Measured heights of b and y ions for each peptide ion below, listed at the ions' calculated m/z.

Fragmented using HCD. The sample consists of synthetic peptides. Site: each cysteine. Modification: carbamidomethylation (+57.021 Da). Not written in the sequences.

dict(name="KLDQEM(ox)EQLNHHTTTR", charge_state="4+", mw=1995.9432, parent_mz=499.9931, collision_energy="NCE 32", data={175.119: (54, "y1"), 189.111: (4, "y3^2"), 242.186: (29, "b2"), 243.140: (12, "b4^2"), 307.661: (10, "b5^2"), 308.164: (52, "y5^2"), 357.213: (52, "b3"), 376.694: (38, "y6^2"), 377.214: (38, "y3"), 381.179: (18, "b6^2"), 433.715: (47, "y7^2"), 445.700: (11, "b7^2"), 461.886: (20, "y11^3"), 478.262: (80, "y4"), 485.272: (38, "b4"), 490.257: (100, "y8^2"), 554.286: (8, "y9^2"), 614.314: (86, "b5"), 615.321: (82, "y5"), 618.808: (45, "y10^2"), 623.293: (5, "b10^2"), 623.623: (1, "y15^3"), 692.325: (30, "y11^2"), 752.380: (9, "y6"), 756.847: (5, "y12^2"), 761.350: (17, "b6"), 820.876: (7, "y13^2"), 866.423: (6, "y7"), 878.389: (4, "y14^2"), 890.392: (11, "b7"), 979.507: (9, "y8"), 1018.451: (15, "b8")})

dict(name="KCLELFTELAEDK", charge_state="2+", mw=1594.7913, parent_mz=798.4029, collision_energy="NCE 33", data={147.113: (72, "y1"), 262.140: (83, "y2"), 391.182: (41, "y3"), 462.219: (92, "y4"), 533.277: (9, "y9^2"), 575.304: (62, "y5"), 644.344: (16, "b5"), 704.346: (32, "y6"), 805.394: (94, "y7"), 952.462: (100, "y8"), 1065.546: (68, "y9"), 1194.589: (35, "y10"), 1307.673: (25, "y11")})

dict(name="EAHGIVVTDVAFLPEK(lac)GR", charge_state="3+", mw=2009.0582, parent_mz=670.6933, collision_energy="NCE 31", data={175.119: (40, "y1"), 201.087: (4, "b2"), 329.680: (22, "y5^2"), 338.146: (7, "b3"), 353.698: (1, "b7^2"), 395.167: (8, "b4"), 404.222: (1, "b8^2"), 432.257: (6, "y3"), 459.756: (1, "y7^2"), 461.735: (14, "b9^2"), 508.251: (3, "b5"), 511.269: (18, "b10^2"), 546.788: (9, "b11^2"), 561.299: (5, "y4"), 602.322: (1, "y10^2"), 607.320: (13, "b6"), 652.846: (2, "y11^2"), 658.352: (100, "y5"), 702.380: (1, "y12^2"), 706.388: (8, "b7"), 771.436: (20, "y6"), 789.912: (1, "b15^2"), 807.436: (2, "b8"), 918.504: (19, "y7"), 922.463: (20, "b9"), 941.015: (1, "y17^2"), 989.541: (8, "y8"), 1021.531: (11, "b10"), 1088.610: (1, "y9"), 1092.568: (13, "b11"), 1239.637: (1, "b12")})

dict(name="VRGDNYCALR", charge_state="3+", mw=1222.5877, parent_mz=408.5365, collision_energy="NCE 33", data={175.119: (57, "y1"), 180.124: (1, "y3^2"), 214.616: (1, "b4^2"), 256.177: (7, "b2"), 260.139: (3, "y4^2"), 271.638: (1, "b5^2"), 288.203: (30, "y2"), 313.198: (2, "b3"), 341.671: (1, "y5^2"), 353.169: (3, "b6^2"), 359.240: (98, "y3"), 428.225: (45, "b4"), 519.271: (85, "y4"), 525.245: (16, "b9^2"), 542.268: (100, "b5"), 682.334: (4, "y5"), 705.331: (27, "b6"), 865.362: (1, "b7")})

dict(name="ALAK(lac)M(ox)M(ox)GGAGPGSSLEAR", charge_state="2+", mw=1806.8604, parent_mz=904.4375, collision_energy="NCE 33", data={175.119: (78, "y1"), 185.128: (40, "b2"), 246.156: (39, "y2"), 256.166: (11, "b3"), 375.199: (22, "y3"), 456.282: (9, "b4"), 488.283: (11, "y4"), 575.315: (15, "y5"), 603.317: (8, "b5"), 662.347: (18, "y6"), 816.421: (32, "y8"), 873.442: (100, "y9"), 944.480: (13, "y10"), 1001.501: (24, "y11"), 1058.522: (41, "y12"), 1205.558: (20, "y13")})

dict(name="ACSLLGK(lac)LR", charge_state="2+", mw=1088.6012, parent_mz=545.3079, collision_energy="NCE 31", data={175.119: (17, "y1"), 273.174: (1, "y4^2"), 288.203: (10, "y2"), 319.107: (1, "b3"), 329.716: (1, "y5^2"), 386.258: (2, "y6^2"), 488.319: (4, "y3"), 545.275: (1, "b5"), 545.341: (100, "y4"), 658.425: (36, "y5"), 771.509: (13, "y6"), 858.541: (47, "y7")})

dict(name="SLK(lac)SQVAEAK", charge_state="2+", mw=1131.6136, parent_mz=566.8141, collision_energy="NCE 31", data={147.113: (100, "y1"), 201.123: (44, "b2"), 218.150: (56, "y2"), 347.193: (30, "y3"), 358.203: (7, "b6^2"), 401.239: (30, "b3"), 418.230: (21, "y4"), 458.243: (9, "b8^2"), 466.756: (13, "y8^2"), 517.298: (16, "y5"), 523.298: (9, "y9^2"), 645.357: (13, "y6"), 732.389: (81, "y7"), 915.478: (7, "b8"), 932.505: (48, "y8"), 986.515: (6, "b9"), 1045.589: (1, "y9")})

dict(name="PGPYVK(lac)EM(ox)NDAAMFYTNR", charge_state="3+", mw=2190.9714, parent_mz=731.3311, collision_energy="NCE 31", data={155.081: (21, "b2"), 175.119: (77, "y1"), 252.134: (3, "b3"), 289.162: (14, "y2"), 357.695: (3, "b6^2"), 390.210: (63, "y3"), 415.198: (39, "b4"), 416.195: (22, "y6^2"), 514.266: (83, "b5"), 552.755: (9, "b9^2"), 553.273: (84, "y4"), 610.269: (26, "b10^2"), 645.787: (6, "b11^2"), 681.306: (5, "b12^2"), 700.341: (100, "y5"), 831.382: (86, "y6"), 843.425: (25, "b7"), 902.419: (62, "y7"), 973.456: (27, "y8"), 990.460: (10, "b8"), 1047.967: (8, "y17^2"), 1088.483: (5, "y9"), 1104.503: (9, "b9"), 1202.526: (8, "y10"), 1219.530: (15, "b10"), 1492.645: (2, "b13")})

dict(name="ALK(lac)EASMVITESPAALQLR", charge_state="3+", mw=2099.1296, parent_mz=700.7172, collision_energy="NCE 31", data={175.119: (14, "y1"), 185.128: (9, "b2"), 288.203: (6, "y2"), 293.166: (1, "b5^2"), 384.740: (29, "y7^2"), 385.245: (32, "b3"), 402.202: (3, "b7^2"), 416.262: (6, "y3"), 428.256: (6, "y8^2"), 451.736: (8, "b8^2"), 508.278: (4, "b9^2"), 514.287: (15, "b4"), 529.346: (13, "y4"), 558.802: (4, "b10^2"), 600.383: (15, "y5"), 671.420: (16, "y6"), 672.356: (16, "b6"), 768.473: (100, "y7"), 786.403: (9, "b15^2"), 803.397: (15, "b7"), 855.505: (48, "y8"), 902.465: (22, "b8"), 963.516: (1, "b18^2"), 984.547: (22, "y9"), 1015.054: (1, "y18^2"), 1015.549: (3, "b9"), 1085.595: (34, "y10"), 1116.597: (1, "b10"), 1198.679: (10, "y11"), 1245.640: (1, "b11"), 1297.747: (1, "y12"), 1586.857: (1, "y15")})

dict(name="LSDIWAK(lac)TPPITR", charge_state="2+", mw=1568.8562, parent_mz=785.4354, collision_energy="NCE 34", data={175.119: (33, "y1"), 201.123: (33, "b2"), 276.167: (6, "y2"), 316.150: (68, "b3"), 429.234: (11, "b4"), 486.303: (8, "y4"), 571.322: (4, "y9^2"), 583.356: (100, "y5"), 615.314: (6, "b5"), 684.404: (56, "y6"), 686.351: (10, "b6"), 884.520: (65, "y7"), 886.467: (10, "b7"), 955.557: (98, "y8"), 1141.636: (89, "y9"), 1254.720: (4, "y10"), 1369.747: (4, "y11"), 1456.779: (3, "y12")})

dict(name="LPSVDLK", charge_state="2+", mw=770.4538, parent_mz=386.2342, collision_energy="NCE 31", data={147.113: (21, "y1"), 211.144: (11, "b2"), 260.197: (63, "y2"), 329.692: (100, "y6^2"), 375.224: (9, "y3"), 397.245: (2, "b4"), 474.292: (7, "y4"), 512.271: (20, "b5"), 561.324: (40, "y5"), 625.356: (1, "b6"), 658.377: (60, "y6")})